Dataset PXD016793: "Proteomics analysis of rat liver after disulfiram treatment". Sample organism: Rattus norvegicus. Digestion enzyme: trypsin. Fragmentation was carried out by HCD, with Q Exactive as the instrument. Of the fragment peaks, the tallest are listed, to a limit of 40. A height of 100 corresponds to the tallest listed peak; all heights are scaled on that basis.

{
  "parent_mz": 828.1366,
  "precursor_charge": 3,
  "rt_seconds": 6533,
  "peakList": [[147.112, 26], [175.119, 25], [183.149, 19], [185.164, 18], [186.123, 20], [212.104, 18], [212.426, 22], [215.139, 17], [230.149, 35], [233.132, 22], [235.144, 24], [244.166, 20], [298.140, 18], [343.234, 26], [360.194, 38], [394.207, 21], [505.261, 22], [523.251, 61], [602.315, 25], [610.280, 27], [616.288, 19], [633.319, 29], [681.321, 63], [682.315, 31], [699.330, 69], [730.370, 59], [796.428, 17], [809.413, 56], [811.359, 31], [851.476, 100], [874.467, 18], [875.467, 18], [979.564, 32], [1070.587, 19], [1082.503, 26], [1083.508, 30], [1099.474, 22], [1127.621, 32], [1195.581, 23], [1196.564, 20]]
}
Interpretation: TKIEGLDIHFIHVKPPQLPSGR - 0.60
Precursor neutral mass: 2481.388 Da
Assigned peaks:
851.476 y8
230.149 b2
979.564 y9
343.234 b3
175.119 y1
1070.587 y19(2+)